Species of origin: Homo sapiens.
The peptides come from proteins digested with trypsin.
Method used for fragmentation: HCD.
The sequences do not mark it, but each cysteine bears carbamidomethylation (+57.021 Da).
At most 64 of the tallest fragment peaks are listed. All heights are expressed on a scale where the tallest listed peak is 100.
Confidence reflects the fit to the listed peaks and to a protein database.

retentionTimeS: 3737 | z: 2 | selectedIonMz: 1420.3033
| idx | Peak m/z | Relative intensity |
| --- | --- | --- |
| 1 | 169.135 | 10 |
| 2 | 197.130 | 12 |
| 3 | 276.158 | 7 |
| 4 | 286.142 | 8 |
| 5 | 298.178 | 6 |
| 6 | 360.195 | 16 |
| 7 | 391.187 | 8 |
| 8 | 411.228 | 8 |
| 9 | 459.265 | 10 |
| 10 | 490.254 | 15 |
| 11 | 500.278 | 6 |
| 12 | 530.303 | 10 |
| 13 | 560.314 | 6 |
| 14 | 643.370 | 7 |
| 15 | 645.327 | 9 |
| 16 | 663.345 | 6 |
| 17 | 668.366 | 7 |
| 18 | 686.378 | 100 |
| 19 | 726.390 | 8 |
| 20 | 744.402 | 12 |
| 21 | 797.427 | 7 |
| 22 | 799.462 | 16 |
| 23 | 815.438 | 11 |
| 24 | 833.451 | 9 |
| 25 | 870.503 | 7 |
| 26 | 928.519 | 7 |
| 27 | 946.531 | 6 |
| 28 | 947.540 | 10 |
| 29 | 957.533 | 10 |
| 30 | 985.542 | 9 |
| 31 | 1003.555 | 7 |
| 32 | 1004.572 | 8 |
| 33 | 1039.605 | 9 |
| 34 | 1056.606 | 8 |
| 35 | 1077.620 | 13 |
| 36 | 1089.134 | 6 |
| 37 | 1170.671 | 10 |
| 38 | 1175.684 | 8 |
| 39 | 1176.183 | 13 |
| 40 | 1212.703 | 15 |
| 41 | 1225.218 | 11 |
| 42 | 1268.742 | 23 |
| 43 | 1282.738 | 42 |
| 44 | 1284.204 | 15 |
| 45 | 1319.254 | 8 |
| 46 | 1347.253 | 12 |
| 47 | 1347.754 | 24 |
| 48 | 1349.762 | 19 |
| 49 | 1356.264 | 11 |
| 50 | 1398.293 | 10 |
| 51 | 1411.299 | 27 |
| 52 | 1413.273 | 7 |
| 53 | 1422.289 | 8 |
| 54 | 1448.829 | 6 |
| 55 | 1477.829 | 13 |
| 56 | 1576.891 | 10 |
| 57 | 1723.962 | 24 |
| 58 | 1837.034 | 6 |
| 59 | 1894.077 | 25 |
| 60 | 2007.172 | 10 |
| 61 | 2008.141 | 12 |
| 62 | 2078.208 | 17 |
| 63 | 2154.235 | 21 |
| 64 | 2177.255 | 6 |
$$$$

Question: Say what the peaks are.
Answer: 276.158 -> y2, 391.187 -> y3, 490.254 -> y4, 686.378 -> y6, 799.462 -> y7, 870.503 -> y8, 957.533 -> y9, 1056.606 -> y10, 1212.703 -> y11, 1349.762 -> y12, 1477.829 -> y13, 1576.891 -> y14, 1723.962 -> y15, 1837.034 -> y16, 1894.077 -> y17, 947.540 -> y17++, 2007.172 -> y18, 2078.208 -> y19, 1039.605 -> y19++, 2177.255 -> y20, 1089.134 -> y20++, 1170.671 -> y21++, 1268.742 -> y23++, 1319.254 -> y24++, 500.278 -> b5, 663.345 -> b6, 833.451 -> b8, 946.531 -> b9, 1003.555 -> b10, 985.542 -> b18++, 2154.235 -> b20, 1077.620 -> b20++, 1175.684 -> b22++, 1225.218 -> b23++, 1282.738 -> b24++, 1347.253 -> b25++, 668.366 -> y6-H2O, 286.142 -> b3-H2O, 645.327 -> b6-H2O, 744.402 -> b7-H2O, 815.438 -> b8-H2O, 928.519 -> b9-H2O, 1411.299 -> precursor-H2O++, 169.135 -> int. PV-CO, 197.130 -> int. PV, 298.178 -> int. TPV, 360.195 -> int. PVY, 411.228 -> int. PVVD, 459.265 -> int. PVYV, 530.303 -> int. PVYVA, 1176.183 -> b22++ M+1, 1347.754 -> b25++ M+1

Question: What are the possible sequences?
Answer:
  TTTPVYVALGIFVQHRVSALPVVDEK - 99%

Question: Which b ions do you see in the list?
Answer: b5, b6, b8, b9, b10, b18, b20, b22, b23, b24 and b25.

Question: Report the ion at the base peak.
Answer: For m/z 686.378, the assignment is y6: the last 6 residues (PVVDEK), charge 1+.

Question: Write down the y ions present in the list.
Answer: y2, y3, y4, y6, y7, y8, y9, y10, y11, y12, y13, y14, y15, y16, y17, y18, y19, y20, y21, y23 and y24.

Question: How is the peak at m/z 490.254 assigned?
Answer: m/z 490.254 is y4: the last 4 residues (VDEK), charge 1+.